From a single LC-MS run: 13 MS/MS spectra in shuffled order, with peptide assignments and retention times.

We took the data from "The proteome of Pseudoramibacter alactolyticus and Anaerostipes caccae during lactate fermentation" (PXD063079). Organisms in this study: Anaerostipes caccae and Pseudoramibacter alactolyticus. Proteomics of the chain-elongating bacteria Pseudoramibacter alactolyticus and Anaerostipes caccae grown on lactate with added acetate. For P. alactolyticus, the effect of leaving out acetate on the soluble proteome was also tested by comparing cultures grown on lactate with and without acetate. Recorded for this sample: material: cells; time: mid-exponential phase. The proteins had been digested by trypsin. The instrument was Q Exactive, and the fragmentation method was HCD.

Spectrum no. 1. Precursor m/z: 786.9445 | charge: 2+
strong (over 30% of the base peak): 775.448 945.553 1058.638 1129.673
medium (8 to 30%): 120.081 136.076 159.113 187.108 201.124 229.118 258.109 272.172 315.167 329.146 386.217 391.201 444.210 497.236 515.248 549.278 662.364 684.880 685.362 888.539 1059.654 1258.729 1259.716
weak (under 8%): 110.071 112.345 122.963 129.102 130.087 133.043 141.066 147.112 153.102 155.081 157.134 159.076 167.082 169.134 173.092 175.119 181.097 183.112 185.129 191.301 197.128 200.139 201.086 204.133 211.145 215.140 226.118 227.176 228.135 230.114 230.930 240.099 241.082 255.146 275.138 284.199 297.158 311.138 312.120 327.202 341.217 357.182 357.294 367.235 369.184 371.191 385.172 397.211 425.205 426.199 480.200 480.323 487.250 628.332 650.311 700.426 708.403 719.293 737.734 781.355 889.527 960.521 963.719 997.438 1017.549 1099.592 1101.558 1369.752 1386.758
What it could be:
1. SVQEALGILLYNPR, firm
Annotated peaks: y8 (945.553), y9 (1058.638), y6 (775.448), y10 (1129.673), y4 (549.278), y11 (1258.729), y5 (662.364), y2 (272.172), y7 (888.539), int QEA (329.146), a2 (159.113), int QE (258.109), y3 (386.217), y12-H2O++ (684.880), b3 (315.167), immonium Y (136.076), int LYN (391.201), b2 (187.108), b5 (515.248), b4 (444.210), b5-H2O (497.236), y2-NH3 (255.146), y1 (175.119), int VQ (228.135), y12-NH3 (1369.752), int QE-H2O (240.099), b6 (628.332), b4-H2O (426.199), int AL-CO (157.134), int LGI (284.199), int QE-CO (230.114), y3-NH3 (369.184), b3-H2O (297.158), int AL (185.129), a5 (487.250), int IL (227.176), int EALG (371.191), int QEA-H2O (311.138), int VQ-CO (200.139), int EA (201.086), int EA-CO (173.092)
tR = 55.3 min

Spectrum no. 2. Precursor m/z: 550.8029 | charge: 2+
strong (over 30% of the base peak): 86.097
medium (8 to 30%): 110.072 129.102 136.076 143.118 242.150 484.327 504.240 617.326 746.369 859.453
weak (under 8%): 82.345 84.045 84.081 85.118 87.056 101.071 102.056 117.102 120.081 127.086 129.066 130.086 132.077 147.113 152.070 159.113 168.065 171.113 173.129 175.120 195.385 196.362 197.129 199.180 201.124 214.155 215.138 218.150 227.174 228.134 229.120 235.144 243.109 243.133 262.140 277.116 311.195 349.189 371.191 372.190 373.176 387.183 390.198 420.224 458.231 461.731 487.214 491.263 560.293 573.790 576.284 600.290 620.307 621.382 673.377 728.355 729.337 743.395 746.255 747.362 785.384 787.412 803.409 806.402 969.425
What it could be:
1. GAILEINQDK, firm
Annotated peaks: immonium L/I (86.097), y7 (859.453), y6 (746.369), b3 (242.150), y5 (617.326), y4 (504.240), y1-H2O (129.102), y1 (147.113), y6-H2O (728.355), a2 (101.071), immonium K-NH3 (84.081), int IL-CO (199.180), int IL (227.174), int LE (243.133), y2 (262.140), y4-NH3 (487.214), immonium N (87.056), b2 (129.066), a3 (214.155), int NQ (243.109), int IN (228.134), y1-NH3 (130.086), y3 (390.198), y6-NH3 (729.337), int LE-CO (215.138), y3-NH3 (373.176), immonium E (102.056), y3-H2O (372.190), immonium E-H2O (84.045)
tR = 22.6 min

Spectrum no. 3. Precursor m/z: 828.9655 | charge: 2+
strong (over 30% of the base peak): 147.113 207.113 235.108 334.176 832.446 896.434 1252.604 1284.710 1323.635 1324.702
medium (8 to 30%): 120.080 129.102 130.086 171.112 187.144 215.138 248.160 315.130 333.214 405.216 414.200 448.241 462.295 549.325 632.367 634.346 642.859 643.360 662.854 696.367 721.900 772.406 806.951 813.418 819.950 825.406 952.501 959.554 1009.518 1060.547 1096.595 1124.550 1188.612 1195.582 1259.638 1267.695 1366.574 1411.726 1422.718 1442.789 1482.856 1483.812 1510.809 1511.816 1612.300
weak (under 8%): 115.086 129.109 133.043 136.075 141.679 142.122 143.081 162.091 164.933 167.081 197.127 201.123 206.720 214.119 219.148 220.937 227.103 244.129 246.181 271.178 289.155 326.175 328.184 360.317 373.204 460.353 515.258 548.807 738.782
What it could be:
1. LTGTPLDREIIDSVK, firm
Annotated peaks: b12 (1324.702), y1 (147.113), y11 (1284.710), a2 (187.144), y1-H2O (129.102), b13 (1411.726), prec-H2O++ (819.950), y1-NH3 (130.086), y3 (333.214), b2 (215.138), b14 13C (1511.816), y13 (1442.789), y8 (959.554), y13++ (721.900), y11-NH3 (1267.695), b14 (1510.809), y4 (448.241), b12++ (662.854), b10 (1096.595), y11-NH3++ (634.346), y11++ (642.859), y14++ (772.406), y2 (246.181), b10++ (548.807), b2-H2O (197.127), b4 (373.204)
Looks chimeric with: SFVAGADIAEM[Oxidation]STLTK (2+), giving b2 (235.108), y2 (248.160), b3 (334.176), y4 (462.295), y5 (549.325), y7 (825.406), y8 (896.434), y9 (1009.518), y10 (1124.550), y11 (1195.582), y12 (1252.604), y13 (1323.635), y14 (1422.718)
tR = 39.5 min

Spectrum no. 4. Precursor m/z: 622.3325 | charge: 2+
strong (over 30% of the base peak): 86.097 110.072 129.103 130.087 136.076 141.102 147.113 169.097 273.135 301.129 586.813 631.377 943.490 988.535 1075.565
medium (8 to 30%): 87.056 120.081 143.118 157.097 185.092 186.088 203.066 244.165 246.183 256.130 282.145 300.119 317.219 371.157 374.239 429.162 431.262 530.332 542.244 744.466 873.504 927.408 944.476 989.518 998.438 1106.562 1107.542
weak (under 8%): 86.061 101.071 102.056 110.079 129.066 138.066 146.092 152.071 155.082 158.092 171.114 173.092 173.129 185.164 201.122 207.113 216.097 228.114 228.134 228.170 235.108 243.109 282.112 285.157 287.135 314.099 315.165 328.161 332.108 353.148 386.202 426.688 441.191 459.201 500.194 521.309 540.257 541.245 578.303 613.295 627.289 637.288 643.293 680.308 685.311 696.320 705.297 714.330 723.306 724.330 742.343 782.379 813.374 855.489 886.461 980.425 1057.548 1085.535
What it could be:
1. APSDEITVNAVK, firm
Annotated peaks: y11++ (586.813), y10 (1075.565), a2 (141.102), y1 (147.113), y6 (631.377), b2 (169.097), y1-H2O (129.103), immonium L/I (86.097), y9 (988.535), y1-NH3 (130.087), y7 (744.466), y4 (431.262), int PSDE (429.162), y8 (873.504), int PS (185.092), y2 (246.183), int PSD (300.119), immonium N (87.056), y5 (530.332), int PS-CO (157.097), int AV-CO (143.118), int SD (203.066), y3 (317.219), int NA (186.088), int PSDEI (542.244), b3 (256.130), b4 (371.157), int TVNA (386.202), y10-H2O (1057.548), int TV-CO (173.129), int VNA (285.157), int AV (171.114), immonium E (102.056), int TV (201.122), int SDE (332.108), a3 (228.134), int TVN (315.165), b4-H2O (353.148), int SDE-H2O (314.099), y8-H2O (855.489), y2-H2O (228.170), b7 (714.330), y11-NH3++ (578.303), b7-H2O (696.320), int PSDEIT (643.293), int NA-CO (158.092)
Looks chimeric with: HYGTYTFGAVK (2+), giving b2 (301.129), y4 (374.239), b4 (459.201), y5 (521.309), b6 (723.306), y9 (943.490), b9 (998.438)
tR = 21.6 min

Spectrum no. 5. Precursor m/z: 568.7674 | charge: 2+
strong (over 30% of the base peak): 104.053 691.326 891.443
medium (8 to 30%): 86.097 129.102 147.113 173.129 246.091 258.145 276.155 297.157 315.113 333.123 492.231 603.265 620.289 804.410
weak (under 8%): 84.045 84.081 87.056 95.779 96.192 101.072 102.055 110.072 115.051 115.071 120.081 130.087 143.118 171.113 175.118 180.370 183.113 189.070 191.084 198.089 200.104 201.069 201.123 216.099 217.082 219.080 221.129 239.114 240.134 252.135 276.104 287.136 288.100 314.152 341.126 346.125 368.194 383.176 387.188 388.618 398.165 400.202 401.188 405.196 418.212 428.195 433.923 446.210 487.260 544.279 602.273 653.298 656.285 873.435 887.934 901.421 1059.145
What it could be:
1. GGMSIAQSEEK, firm
Annotated peaks: immonium M (104.053), y6 (691.326), y8 (891.443), y7 (804.410), y4 (492.231), b4-H2O (315.113), immonium L/I (86.097), y5 (620.289), b4 (333.123), y1-H2O (129.102), b3 (246.091), int SI-CO (173.129), y2-H2O (258.145), y5-NH3 (603.265), y2 (276.155), y1 (147.113), int MS (219.080), y3 (405.196), int AQ (200.104), immonium K-NH3 (84.081), int SI (201.123), b2 (115.051), int MS-H2O (201.069), int SI-H2O (183.113), immonium Q (101.072), b5-H2O (428.195), a2 (87.056), immonium E (102.055), y1-NH3 (130.087), a5 (418.212), y8-H2O (873.435), y5-H2O (602.273), int SEE (346.125), y3-H2O (387.188), int AQS (287.136), int MS-CO (191.084), immonium E-H2O (84.045), int GM (189.070), int SE (217.082), int GMS (276.104), b5 (446.210), int QS (216.099), int QS-H2O (198.089)
tR = 17.1 min

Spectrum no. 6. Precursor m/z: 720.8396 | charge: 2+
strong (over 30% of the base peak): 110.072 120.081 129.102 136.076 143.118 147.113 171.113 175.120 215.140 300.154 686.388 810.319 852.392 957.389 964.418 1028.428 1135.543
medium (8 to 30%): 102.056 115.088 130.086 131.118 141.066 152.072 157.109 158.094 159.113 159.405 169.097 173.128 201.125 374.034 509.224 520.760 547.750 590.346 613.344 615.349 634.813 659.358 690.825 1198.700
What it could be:
1. AVEIAFETM[Oxidation]EER, firm
Annotated peaks: y1 (175.120), b2 (171.113), a2 (143.118), immonium F (120.081), b3 (300.154), y8 (1028.428), y7 (957.389), y6 (810.319), y1-H2O (157.109), immonium E (102.056), b6-H2O (613.344), y1-NH3 (158.094)
tR = 29.2 min

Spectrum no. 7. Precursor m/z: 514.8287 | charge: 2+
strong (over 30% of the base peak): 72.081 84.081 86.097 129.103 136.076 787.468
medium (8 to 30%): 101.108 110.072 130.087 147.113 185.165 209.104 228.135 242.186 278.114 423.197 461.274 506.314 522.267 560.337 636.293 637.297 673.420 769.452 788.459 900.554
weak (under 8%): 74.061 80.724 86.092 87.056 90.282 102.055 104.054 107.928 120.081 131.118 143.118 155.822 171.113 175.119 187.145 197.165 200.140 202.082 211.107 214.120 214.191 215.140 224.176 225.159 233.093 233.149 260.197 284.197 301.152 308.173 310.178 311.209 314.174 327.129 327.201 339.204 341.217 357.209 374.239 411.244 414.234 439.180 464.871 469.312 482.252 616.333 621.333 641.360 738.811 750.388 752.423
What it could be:
1. KLNIVSNLK, firm
Annotated peaks: y1-H2O (129.103), immonium K-NH3 (84.081), immonium V (72.081), immonium L/I (86.097), y7 (787.468), y1 (147.113), y8 (900.554), y1-NH3 (130.087), y4 (461.274), y5 (560.337), int LN (228.135), y6 (673.420), prec-NH3++ (506.314), b7 (769.452), a1 (101.108), b2 (242.186), y3 (374.239), y2 (260.197), int LN-CO (200.140), immonium N (87.056), int LNI (341.217), b2-H2O (224.176), int NIV (327.201), b3-NH3 (339.204), int NIVS (414.234), b7-NH3 (752.423), int VSN (301.152), a2 (214.191), int SN (202.082), b4 (469.312), b2-NH3 (225.159), y3-NH3 (357.209)
tR = 21.2 min

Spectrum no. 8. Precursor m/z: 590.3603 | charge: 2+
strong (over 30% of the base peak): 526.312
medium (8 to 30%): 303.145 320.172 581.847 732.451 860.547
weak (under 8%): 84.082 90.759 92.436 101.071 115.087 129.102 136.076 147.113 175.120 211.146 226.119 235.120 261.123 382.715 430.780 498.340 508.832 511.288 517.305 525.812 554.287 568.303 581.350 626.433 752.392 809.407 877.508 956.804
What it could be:
1. YRPHPLLRK, firm
Annotated peaks: y7 (860.547), b2-NH3 (303.145), prec-NH3++ (581.847), b2 (320.172), b8++ (517.305), y5 (626.433), b4 (554.287), immonium Y (136.076), int PH (235.120), y7++ (430.780), prec-H2O++ (581.350), b7 (877.508), b6++ (382.715), immonium K-NH3 (84.082), y1-H2O (129.102), y1 (147.113), int PL (211.146), y8++ (508.832)
tR = 15.4 min

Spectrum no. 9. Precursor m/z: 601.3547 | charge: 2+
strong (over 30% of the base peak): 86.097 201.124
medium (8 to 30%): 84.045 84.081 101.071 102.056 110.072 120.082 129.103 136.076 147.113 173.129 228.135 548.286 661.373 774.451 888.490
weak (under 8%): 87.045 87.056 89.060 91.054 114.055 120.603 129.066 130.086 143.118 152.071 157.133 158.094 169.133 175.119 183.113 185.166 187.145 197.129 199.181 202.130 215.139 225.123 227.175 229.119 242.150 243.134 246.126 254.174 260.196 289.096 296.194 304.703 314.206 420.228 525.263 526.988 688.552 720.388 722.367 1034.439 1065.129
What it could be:
1. SLLNIIGAC[Carbamidomethyl]IK, firm
Annotated peaks: immonium L/I (86.097), b2 (201.124), a2 (173.129), y5 (548.286), y6 (661.373), immonium K-NH3 (84.081), y1-H2O (129.103), int LN (228.135), int GA-CO (101.071), y8 (888.490), y1 (147.113), y7 (774.451), immonium N (87.056), y1-NH3 (130.086), y3 (420.228), int LL-CO (199.181), b3 (314.206), int GAC[Carbamidomethyl] (289.096), int IGA (242.150), int GA (129.066), b3-H2O (296.194), int LL (227.175), b2-H2O (183.113), y2 (260.196)
tR = 54.0 min

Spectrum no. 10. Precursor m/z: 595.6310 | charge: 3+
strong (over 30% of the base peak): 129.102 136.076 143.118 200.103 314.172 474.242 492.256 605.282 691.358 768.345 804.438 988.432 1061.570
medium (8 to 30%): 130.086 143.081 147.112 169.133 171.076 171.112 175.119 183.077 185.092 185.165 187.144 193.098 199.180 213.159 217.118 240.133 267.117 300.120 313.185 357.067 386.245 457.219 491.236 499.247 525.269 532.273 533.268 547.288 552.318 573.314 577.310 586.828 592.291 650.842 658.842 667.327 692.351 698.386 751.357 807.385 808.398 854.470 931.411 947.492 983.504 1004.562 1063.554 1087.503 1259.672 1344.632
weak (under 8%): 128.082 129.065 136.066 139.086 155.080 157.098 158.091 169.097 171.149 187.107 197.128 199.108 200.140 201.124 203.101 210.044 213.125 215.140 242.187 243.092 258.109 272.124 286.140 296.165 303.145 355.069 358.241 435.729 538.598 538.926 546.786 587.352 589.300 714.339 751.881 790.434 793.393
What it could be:
1. AQLKEQVGYYMNNAR, firm
Annotated peaks: immonium Y (136.076), y5 (605.282), y6 (768.345), y4 (474.242), y8 (988.432), b2 (200.103), y1 (175.119), y7 (931.411), b6 (698.386), b5-H2O (552.318), b2-NH3 (183.077), b3 (313.185), b8 (854.470), y9 (1087.503), y4-NH3 (457.219), y13++ (793.393), y5++ (303.145), y1-NH3 (158.091)
tR = 26.1 min

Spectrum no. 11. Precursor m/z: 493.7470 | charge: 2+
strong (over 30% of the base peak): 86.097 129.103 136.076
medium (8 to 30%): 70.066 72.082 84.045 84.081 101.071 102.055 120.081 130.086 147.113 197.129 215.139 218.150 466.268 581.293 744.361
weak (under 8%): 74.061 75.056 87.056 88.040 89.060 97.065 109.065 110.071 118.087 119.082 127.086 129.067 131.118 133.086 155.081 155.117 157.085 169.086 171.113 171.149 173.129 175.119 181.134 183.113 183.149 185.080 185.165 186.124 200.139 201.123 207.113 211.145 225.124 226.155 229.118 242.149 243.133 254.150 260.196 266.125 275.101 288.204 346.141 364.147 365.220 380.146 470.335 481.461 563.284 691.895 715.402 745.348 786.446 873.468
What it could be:
1. ELYDTFAK, firm
Annotated peaks: immonium L/I (86.097), immonium Y (136.076), y1-H2O (129.103), immonium K-NH3 (84.081), a2 (215.139), y1 (147.113), y5 (581.293), immonium F (120.081), a1 (102.055), immonium E-H2O (84.045), y6 (744.361), y1-NH3 (130.086), y2 (218.150), y4 (466.268), b2-H2O (225.124), int YDT (380.146), y3 (365.220), y2-NH3 (201.123), immonium D (88.040), y2-H2O (200.139), immonium T (74.061), y5-H2O (563.284), b2 (243.133)
tR = 24.8 min

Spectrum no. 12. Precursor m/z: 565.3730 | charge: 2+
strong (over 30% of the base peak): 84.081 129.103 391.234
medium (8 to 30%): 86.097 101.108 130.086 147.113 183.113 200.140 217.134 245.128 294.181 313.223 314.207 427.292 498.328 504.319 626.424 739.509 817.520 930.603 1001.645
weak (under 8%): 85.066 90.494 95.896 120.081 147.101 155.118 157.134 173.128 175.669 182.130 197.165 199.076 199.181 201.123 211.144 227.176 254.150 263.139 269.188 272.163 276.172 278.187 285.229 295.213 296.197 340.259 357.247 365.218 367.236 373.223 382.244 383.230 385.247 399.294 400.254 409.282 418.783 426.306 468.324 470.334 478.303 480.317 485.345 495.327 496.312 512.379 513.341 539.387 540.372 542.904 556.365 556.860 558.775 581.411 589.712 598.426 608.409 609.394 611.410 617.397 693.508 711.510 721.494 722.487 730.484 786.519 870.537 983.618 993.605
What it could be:
1. KAISLLIPFK, firm
Annotated peaks: immonium K-NH3 (84.081), y3 (391.234), y1-H2O (129.103), b7 (739.509), y1 (147.113), y7 (817.520), immonium L/I (86.097), b6 (626.424), y9 (1001.645), y2 (294.181), y8 (930.603), int PF-CO (217.134), int ISL (314.207), int PF (245.128), int ISLL (427.292), y1-NH3 (130.086), b2 (200.140), a1 (101.108), y4 (504.319), b2-NH3 (183.113), b3 (313.223), int AISL (385.247), b3-NH3 (296.197), b3-H2O (295.213), b5 (513.341), y6 (730.484), b2-H2O (182.130), y3-H2O (373.223), b7-H2O (721.494), int IS (201.123), y5 (617.397), b6-NH3 (609.394), a3 (285.229), a7 (711.510), b7-NH3 (722.487), prec-NH3++ (556.860), a5 (485.345), a6 (598.426), int LL (227.176), b4 (400.254), y2-H2O (276.172), b6-H2O (608.409), b5-H2O (495.327), b5-NH3 (496.312), int IS-CO (173.128), int LL-CO (199.181), int AIS-H2O (254.150), immonium F (120.081), int AIS (272.163), prec-H2O++ (556.365), b4-H2O (382.244), b8++ (418.783), int LLI (340.259), int IP (211.144), b4-NH3 (383.230)
tR = 43.0 min

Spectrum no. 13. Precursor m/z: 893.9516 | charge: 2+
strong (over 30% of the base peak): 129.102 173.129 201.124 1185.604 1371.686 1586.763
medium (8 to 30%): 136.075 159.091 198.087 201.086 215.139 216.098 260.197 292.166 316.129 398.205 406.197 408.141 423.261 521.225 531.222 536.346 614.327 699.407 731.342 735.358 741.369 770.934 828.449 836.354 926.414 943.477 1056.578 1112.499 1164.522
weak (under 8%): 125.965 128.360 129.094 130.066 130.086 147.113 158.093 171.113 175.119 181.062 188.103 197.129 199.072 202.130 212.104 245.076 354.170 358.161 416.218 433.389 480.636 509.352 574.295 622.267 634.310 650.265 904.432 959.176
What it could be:
1. TVSQWEIDEYLYKI, firm
Annotated peaks: a2 (173.129), y10 (1371.686), b2 (201.124), y9 (1185.604), y12 (1586.763), y2 (260.197), y7 (943.477), int SQ (216.098), int YK (292.166), y3 (423.261), int IDEY (521.225), immonium Y (136.075), y5 (699.407), y4 (536.346), int SQWE (531.222), immonium W (159.091), int EYL (406.197), y11-H2O++ (741.369), b4-H2O (398.205), y6 (828.449), int WE (316.129), int DEY (408.141), b6 (731.342), int SQ-H2O (198.087), b4 (416.218), int DE (245.076), int EID (358.161), int SQ-CO (188.103)
tR = 57.6 min